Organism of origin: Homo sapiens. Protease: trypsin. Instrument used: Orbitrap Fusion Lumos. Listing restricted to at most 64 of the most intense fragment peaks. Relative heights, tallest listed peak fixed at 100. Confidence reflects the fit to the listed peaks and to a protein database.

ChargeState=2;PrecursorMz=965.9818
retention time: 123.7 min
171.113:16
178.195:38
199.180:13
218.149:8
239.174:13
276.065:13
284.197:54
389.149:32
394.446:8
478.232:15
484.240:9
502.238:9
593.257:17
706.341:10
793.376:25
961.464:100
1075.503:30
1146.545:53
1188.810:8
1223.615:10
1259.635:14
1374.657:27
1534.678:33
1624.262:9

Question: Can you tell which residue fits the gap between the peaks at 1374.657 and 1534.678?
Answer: A residue mass of 160.031, that of cysteine (C) with carbamidomethylation, matches the observed gap of 160.021.

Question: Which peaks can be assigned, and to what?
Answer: 171.113 [b2], 218.149 [y2], 276.065 [internal-C(cam)D], 284.197 [b3], 389.149 [internal-IC(cam)D], 478.232 [y4], 484.240 [internal-PASLD], 593.257 [y5], 706.341 [y6], 793.376 [y7], 961.464 [y9], 1075.503 [y10], 1146.545 [y11], 1259.635 [y12], 1374.657 [y13], 1534.678 [y14]

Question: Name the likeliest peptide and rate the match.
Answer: {"GIIIC(cam)DIANPASLDEMAK": "secure"}

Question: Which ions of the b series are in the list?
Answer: b2 and b3.

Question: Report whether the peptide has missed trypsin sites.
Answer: None were missed.

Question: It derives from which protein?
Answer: Saccharopine dehydrogenase-like oxidoreductase (SCCPDH, Q8NBX0), residues 73 to 90.